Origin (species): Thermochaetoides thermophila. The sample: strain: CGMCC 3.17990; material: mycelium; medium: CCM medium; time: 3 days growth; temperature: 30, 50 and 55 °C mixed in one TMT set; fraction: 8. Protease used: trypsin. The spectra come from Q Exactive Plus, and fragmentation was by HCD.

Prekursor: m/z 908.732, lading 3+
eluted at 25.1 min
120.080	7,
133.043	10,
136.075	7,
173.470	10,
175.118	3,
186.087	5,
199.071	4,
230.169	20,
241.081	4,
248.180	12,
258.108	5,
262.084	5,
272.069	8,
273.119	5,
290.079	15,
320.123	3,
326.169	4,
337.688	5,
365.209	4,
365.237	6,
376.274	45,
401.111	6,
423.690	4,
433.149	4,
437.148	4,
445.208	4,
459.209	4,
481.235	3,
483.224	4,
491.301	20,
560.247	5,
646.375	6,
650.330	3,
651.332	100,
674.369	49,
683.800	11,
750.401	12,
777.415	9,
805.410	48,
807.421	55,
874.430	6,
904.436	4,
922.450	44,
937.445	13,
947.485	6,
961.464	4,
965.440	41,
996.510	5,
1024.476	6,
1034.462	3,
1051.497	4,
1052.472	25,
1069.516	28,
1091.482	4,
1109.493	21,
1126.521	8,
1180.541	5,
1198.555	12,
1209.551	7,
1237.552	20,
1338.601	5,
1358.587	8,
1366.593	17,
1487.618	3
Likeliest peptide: [+229.1629]-Q[-17.0265]GLYMC[+57.0215]SGQEC[+57.0215]EFDGVC[+57.0215]DK[+229.1629]
Certainty: likely
Precursor neutral mass: 2723.174 Da
Ions assigned: [(376.274, "y1"), (491.301, "y2"), (651.332, "y3"), (326.169, "y3++"), (750.401, "y4"), (807.421, "y5"), (922.450, "y6"), (1069.516, "y7"), (1198.555, "y8"), (1358.587, "y9"), (1487.618, "y10"), (674.369, "b4"), (805.410, "b5"), (965.440, "b6"), (1052.472, "b7"), (1109.493, "b8"), (1237.552, "b9"), (1366.593, "b10"), (904.436, "y6-H2O"), (1051.497, "y7-H2O"), (1180.541, "y8-H2O"), (1034.462, "b7-H2O"), (1091.482, "b8-H2O"), (646.375, "a4"), (777.415, "a5"), (937.445, "a6"), (1024.476, "a7"), (1209.551, "a9"), (1338.601, "a10"), (186.087, "internal GQ"), (258.108, "internal QE"), (262.084, "internal EC[+57.0215]-CO"), (272.069, "internal EC[+57.0215]-H2O"), (273.119, "internal SGQ"), (290.079, "internal EC[+57.0215]"), (320.123, "internal FDG"), (433.149, "internal C[+57.0215]SGQ"), (437.148, "internal C[+57.0215]EF"), (120.080, "imm. F"), (133.043, "imm. C(cam)"), (136.075, "imm. Y"), (230.169, "whole tag")]